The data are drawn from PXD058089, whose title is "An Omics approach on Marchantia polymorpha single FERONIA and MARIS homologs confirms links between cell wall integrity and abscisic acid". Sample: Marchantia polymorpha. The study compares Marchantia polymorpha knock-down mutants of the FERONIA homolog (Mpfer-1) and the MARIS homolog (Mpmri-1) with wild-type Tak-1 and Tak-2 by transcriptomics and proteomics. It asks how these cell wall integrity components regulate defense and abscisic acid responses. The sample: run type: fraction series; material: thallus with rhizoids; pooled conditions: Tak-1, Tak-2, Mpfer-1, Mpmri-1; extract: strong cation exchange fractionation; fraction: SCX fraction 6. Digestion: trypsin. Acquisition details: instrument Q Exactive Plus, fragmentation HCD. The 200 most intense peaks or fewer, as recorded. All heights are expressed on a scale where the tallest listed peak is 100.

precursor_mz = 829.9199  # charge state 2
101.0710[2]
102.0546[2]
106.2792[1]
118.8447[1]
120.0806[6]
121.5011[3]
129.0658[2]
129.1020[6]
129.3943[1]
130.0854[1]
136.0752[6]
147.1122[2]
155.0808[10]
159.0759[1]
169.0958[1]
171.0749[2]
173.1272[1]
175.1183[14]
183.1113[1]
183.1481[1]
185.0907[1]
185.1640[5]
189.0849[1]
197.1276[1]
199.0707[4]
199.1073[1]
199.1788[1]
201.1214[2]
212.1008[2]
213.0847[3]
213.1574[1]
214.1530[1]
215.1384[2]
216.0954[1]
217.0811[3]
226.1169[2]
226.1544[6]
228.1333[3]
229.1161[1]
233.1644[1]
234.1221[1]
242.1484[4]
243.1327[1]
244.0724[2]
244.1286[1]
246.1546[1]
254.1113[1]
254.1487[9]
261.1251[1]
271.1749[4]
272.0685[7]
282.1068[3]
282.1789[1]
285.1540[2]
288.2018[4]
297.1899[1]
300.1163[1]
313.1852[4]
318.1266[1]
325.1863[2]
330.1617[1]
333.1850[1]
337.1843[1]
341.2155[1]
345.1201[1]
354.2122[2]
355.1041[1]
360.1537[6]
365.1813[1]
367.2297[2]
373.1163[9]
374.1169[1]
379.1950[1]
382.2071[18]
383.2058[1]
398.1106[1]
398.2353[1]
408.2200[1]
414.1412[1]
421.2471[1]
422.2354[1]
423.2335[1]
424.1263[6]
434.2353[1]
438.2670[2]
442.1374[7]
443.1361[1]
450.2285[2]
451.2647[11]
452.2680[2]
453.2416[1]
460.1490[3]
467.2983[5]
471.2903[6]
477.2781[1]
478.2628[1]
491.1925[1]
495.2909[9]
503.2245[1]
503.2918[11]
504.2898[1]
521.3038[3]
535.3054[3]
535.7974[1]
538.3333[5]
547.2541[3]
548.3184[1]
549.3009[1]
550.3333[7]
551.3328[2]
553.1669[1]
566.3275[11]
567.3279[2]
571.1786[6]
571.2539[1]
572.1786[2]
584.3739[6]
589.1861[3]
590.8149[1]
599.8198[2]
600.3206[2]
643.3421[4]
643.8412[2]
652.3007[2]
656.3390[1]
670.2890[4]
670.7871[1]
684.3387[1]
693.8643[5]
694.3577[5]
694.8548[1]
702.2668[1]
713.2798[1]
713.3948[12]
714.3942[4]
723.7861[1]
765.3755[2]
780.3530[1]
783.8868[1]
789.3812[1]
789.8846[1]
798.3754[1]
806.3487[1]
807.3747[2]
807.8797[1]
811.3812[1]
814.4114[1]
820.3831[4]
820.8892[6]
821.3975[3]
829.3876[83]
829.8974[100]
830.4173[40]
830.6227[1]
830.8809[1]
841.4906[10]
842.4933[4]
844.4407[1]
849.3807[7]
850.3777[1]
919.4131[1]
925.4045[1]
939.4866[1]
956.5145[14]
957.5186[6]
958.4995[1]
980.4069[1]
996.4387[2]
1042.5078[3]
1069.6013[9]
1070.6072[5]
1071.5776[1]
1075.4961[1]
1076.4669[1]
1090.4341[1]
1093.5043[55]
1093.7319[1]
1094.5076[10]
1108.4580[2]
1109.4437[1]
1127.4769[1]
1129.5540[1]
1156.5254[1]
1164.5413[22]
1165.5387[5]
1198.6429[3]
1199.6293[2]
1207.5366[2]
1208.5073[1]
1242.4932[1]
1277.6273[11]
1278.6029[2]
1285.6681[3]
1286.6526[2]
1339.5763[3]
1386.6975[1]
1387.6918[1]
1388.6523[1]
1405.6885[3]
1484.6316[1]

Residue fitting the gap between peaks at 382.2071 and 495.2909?
gap=113.0838; residue=leucine or isoleucine (L/I); residue mass=113.0841

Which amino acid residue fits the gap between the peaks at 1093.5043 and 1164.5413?
The gap equals 71.0370 and corresponds to alanine (A), which has a residue mass of 71.0371.

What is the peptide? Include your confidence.
* PGVQLAPAC(cam)FDGLSAR (0.99)

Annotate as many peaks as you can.
175.1183 = y1, 246.1546 = y2, 333.1850 = y3, 503.2918 = y5, 1093.5043 = y10, 547.2541 = y10++, 1164.5413 = y11, 1277.6273 = y12, 1405.6885 = y13, 155.0808 = b2, 254.1487 = b3, 382.2071 = b4, 495.2909 = b5, 566.3275 = b6, 1075.4961 = y10-H2O, 1388.6523 = y13-NH3, 365.1813 = b4-NH3, 477.2781 = b5-H2O, 478.2628 = b5-NH3, 548.3184 = b6-H2O, 549.3009 = b6-NH3, 226.1544 = a3, 354.2122 = a4, 467.2983 = a5, 538.3333 = a6, 282.1789 = LAP internal, 285.1540 = GVQ internal, 313.1852 = QLA internal, 341.2155 = VQL internal, 398.2353 = GVQL internal, 101.0710 = imm(Q), 120.0806 = imm(F), 567.3279 = b6 13C, 1094.5076 = y10 13C, 1165.5387 = y11 13C